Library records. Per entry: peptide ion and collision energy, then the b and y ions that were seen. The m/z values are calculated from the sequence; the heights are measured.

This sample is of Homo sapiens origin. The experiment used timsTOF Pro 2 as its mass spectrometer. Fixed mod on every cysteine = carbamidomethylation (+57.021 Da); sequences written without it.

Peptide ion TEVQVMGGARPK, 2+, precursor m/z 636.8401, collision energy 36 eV
231.098 / 100 = b_2+
330.166 / 78 = b_3+
400.267 / 88 = y_3+
458.225 / 31 = b_4+
528.325 / 92 = y_5+
557.293 / 69 = b_5+
585.347 / 71 = y_6+
716.387 / 69 = y_7+
815.456 / 41 = y_8+
943.514 / 64 = y_9+
1029.515 / 24 = b_10+
1042.583 / 51 = y_10+

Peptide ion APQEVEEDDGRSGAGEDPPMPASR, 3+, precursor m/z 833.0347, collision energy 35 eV
426.198 / 76 = b_4+
430.241 / 86 = y_4+
525.267 / 48 = b_5+
564.261 / 64 = y_11++
613.768 / 63 = b_11++
654.309 / 75 = b_6+
658.334 / 61 = y_6+
721.313 / 29 = b_14++
742.849 / 71 = y_15++
755.387 / 90 = y_7+
857.876 / 55 = y_17++
870.414 / 34 = y_8+
871.859 / 56 = b_17++
920.385 / 61 = b_18++
922.397 / 100 = y_18++
986.919 / 40 = y_19++
1013.406 / 49 = b_9+
1036.453 / 53 = y_20++
1100.974 / 100 = y_21++
1165.004 / 81 = y_22++
1184.536 / 57 = y_12+

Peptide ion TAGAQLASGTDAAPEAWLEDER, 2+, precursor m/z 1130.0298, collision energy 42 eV
542.293 / 25 = b_6+
548.231 / 82 = y_4+
613.330 / 100 = b_7+
757.384 / 82 = b_9+
858.432 / 48 = b_10+
1115.533 / 55 = b_13+
1144.527 / 49 = y_9+
1502.676 / 67 = y_13+

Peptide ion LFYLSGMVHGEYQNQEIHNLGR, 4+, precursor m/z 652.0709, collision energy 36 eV
261.160 / 53 = b_2+
345.224 / 100 = y_3+
459.267 / 30 = y_4+
596.326 / 50 = y_5+
604.810 / 49 = y_10++
709.410 / 19 = y_6+
763.361 / 47 = b_13++
779.374 / 68 = y_13++
820.382 / 33 = b_14++
838.453 / 36 = y_7+
847.903 / 61 = y_14++
962.958 / 61 = y_16++
966.512 / 47 = y_8+
1034.984 / 7 = y_18++
1091.526 / 41 = y_19++
1208.613 / 41 = y_10+

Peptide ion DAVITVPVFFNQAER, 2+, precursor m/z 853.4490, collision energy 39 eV
286.140 / 29 = b_3+
304.162 / 6 = y_2+
375.199 / 7 = y_3+
399.224 / 15 = b_4+
500.271 / 17 = b_5+
503.257 / 3 = y_4+
599.340 / 13 = b_6+
617.300 / 10 = y_5+
696.393 / 1 = b_7+
764.369 / 7 = y_6+
795.461 / 3 = b_8+
911.437 / 9 = y_7+
942.529 / 4 = b_9+
1010.505 / 7 = y_8+
1089.598 / 4 = b_10+
1107.558 / 100 = y_9+
1203.641 / 3 = b_11+
1206.627 / 4 = y_10+
1307.674 / 8 = y_11+
1420.758 / 3 = y_12+

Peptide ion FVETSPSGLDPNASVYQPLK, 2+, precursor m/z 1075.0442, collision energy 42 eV
260.197 / 100 = y_2+
357.250 / 63 = y_3+
477.234 / 51 = b_4+
485.308 / 23 = y_4+
564.266 / 83 = b_5+
648.372 / 77 = y_5+
747.440 / 56 = y_6+
748.351 / 37 = b_7+
834.472 / 58 = y_7+
918.457 / 76 = b_9+
1033.484 / 14 = b_10+
1116.605 / 31 = y_10+
1231.632 / 68 = y_11+
1344.716 / 61 = y_12+
1585.822 / 22 = y_15+

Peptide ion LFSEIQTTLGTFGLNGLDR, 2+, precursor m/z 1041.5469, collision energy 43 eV
403.230 / 59 = y_3+
574.294 / 64 = y_5+
590.318 / 100 = b_5+
687.378 / 62 = y_6+
891.468 / 24 = y_8+
920.472 / 27 = b_8+
992.516 / 43 = y_9+
1263.669 / 49 = y_12+

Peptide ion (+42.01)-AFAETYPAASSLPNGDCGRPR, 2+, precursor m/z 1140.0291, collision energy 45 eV
461.203 / 54 = b_4+
562.251 / 44 = b_5+
760.352 / 60 = y_6+
1028.469 / 27 = y_9+
1141.553 / 100 = y_10+